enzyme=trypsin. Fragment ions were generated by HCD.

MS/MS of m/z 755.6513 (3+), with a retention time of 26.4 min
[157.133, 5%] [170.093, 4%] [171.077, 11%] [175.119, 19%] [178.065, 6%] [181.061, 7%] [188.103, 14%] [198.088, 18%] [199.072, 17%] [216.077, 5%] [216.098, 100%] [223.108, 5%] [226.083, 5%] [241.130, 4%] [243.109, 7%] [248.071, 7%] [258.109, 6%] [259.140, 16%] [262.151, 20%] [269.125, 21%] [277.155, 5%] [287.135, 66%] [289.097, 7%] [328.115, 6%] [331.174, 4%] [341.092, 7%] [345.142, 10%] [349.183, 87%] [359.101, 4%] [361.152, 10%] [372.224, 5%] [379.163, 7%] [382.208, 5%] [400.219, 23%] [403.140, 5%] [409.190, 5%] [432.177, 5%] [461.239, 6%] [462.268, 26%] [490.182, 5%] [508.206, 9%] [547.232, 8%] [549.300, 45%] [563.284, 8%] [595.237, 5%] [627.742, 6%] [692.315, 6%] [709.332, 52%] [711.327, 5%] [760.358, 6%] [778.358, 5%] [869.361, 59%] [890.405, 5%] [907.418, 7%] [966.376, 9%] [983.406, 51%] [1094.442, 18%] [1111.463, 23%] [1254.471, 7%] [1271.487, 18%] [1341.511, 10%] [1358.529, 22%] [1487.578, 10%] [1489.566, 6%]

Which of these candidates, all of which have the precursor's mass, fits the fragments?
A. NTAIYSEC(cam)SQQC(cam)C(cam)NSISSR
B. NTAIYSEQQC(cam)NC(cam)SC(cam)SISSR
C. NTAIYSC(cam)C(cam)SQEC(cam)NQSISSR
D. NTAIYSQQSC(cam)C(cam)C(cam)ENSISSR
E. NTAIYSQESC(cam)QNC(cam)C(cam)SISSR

E fits best. The counts of b and y ions that match are 11 for A, 12 for B, 9 for C, 11 for D and 17 for E.

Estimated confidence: 99%
Labelled peaks: 175.12: y1+ | 188.10: a2+ | 198.09: b2-H2O+ | 199.07: b2-NH3+ | 216.10: b2+ | 243.11: internal QN | 248.07: internal SC(cam) | 258.11: internal QE | 259.14: a3+ | 262.15: y2+ | 269.13: b3-H2O+ | 277.16: internal IY | 287.14: b3+ | 289.10: internal C(cam)Q | 331.17: y3-H2O+ | 345.14: internal SQE | 349.18: y3+ | 361.15: internal C(cam)SI | 372.22: a4+ | 379.16: internal YSQ | 382.21: b4-H2O+ | 400.22: b4+ | 403.14: internal C(cam)QN | 462.27: y4+ | 508.21: internal YSQE | 547.23: y9-H2O++ | 549.30: y5+ | 563.28: b5+ | 627.74: y10-NH3++ | 709.33: y6+ | 760.36: b7-H2O+ | 869.36: y7+ | 907.42: b8+ | 966.38: y8-NH3+ | 983.41: y8+ | 1094.44: y9-NH3+ | 1111.46: y9+ | 1254.47: y10-NH3+ | 1271.49: y10+ | 1341.51: y11-NH3+ | 1358.53: y11+ | 1487.58: y12+